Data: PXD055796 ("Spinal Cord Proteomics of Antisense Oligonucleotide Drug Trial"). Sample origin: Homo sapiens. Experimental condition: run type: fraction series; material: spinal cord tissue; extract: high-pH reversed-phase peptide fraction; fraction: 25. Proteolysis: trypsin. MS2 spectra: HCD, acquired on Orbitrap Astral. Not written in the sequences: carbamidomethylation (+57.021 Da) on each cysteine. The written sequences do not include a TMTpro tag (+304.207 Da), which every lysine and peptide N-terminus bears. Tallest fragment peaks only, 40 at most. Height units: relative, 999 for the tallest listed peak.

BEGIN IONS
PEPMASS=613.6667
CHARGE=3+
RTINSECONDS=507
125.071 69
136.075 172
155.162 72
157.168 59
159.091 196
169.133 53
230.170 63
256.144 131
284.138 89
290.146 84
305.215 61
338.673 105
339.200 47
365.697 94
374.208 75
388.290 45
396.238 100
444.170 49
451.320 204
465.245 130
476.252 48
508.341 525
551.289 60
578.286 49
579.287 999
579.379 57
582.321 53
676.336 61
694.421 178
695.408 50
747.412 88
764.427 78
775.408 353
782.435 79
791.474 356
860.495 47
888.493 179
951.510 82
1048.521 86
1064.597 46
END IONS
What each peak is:
- y1 +K, 451.32
- y2 +G, 508.34
- y3 +W, 694.42
- y4 +P, 791.47
- y4++, 396.24
- y5 +C, 951.51
- y5++, 476.25
- y6 +L, 1064.60
- b1 +C, 465.25
- b2 +N, 579.29
- b3 +P, 676.34
- b4 +V, 775.41
- b5 +L, 888.49
- b6 +C, 1048.52
- y3-NH3++, 339.20
- a2, 551.29
- a4, 747.41
- a5, 860.50
- PW-CO internal, 256.14
- PW internal, 284.14
- CPW internal, 444.17
- Imm-W, 159.09
- intact tag, 305.22
Best hit: CNPVLCPWGK
Confidence in the match: 0.99
Not ruled out: none
PTMs: only the fixed ones
Theoretical neutral mass: 1837.9828 Da
Error: -2.5 ppm
Explained intensity: 77%
Protein match: S-formylglutathione hydrolase (ESD, P10768)
Residues: 176-185
Specificity: one end was not made by the enzyme
Order taken from the database: none